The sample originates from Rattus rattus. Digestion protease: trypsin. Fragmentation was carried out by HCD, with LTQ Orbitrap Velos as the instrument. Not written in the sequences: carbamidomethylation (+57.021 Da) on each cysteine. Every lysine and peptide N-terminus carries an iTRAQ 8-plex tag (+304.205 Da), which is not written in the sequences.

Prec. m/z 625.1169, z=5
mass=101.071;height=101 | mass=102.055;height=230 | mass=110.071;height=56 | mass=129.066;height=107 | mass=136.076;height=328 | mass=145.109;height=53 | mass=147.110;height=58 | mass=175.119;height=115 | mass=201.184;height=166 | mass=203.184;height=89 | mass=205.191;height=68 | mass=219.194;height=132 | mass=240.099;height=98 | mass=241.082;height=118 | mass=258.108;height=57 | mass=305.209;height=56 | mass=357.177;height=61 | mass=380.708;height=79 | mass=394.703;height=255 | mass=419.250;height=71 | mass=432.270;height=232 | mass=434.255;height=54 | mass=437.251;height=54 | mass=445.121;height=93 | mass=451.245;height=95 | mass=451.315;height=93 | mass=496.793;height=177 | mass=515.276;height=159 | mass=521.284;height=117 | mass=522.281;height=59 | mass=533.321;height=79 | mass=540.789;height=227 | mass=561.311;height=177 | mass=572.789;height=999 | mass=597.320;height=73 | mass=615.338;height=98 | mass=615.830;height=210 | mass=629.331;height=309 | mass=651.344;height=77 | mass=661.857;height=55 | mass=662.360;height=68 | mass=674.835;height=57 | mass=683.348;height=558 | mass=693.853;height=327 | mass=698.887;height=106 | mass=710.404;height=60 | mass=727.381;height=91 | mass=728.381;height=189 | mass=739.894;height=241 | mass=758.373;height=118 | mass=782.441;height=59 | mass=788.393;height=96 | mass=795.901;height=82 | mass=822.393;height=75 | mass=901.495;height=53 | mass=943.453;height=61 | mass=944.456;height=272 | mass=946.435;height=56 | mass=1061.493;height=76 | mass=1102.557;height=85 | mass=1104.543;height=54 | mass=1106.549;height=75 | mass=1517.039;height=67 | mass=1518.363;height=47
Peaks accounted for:
| m/z | ion |
|---|---|
| 451.315 | y1 |
| 432.270 | y5^2 |
| 496.793 | y6^2 |
| 561.311 | y7^2 |
| 683.348 | y9^2 |
| 739.894 | y10^2 |
| 651.344 | b3 |
| 788.393 | b4 |
| 394.703 | b4^2 |
| 901.495 | b5 |
| 451.245 | b5^2 |
| 515.276 | b6^2 |
| 572.789 | b7^2 |
| 629.331 | b8^2 |
| 693.853 | b9^2 |
| 758.373 | b10^2 |
| 822.393 | b11^2 |
| 674.835 | y9-NH3^2 |
| 129.066 | internal GA |
| 240.099 | internal EQ-H2O |
| 258.108 | internal EQ |
| 357.177 | internal IQD |
| 101.071 | imm(Q) |
| 102.055 | imm(E) |
| 110.071 | imm(H) |
| 305.209 | tag ion |
Peptide: M[Oxidation]QAHIQDLEEQLDEEEGARQK
Probability correct: 99%
Other contenders: none found
Formula: C116[13C]14H213N37[15N]2O47S | Bonds covered: 14 of 20 | Protein match: Myosin-10 (Myh10, Q9JLT0) | Measured neutral mass: 3120.548 Da | Order not fixed by the main ion series: M1-A3, D13-E14, G17-Q20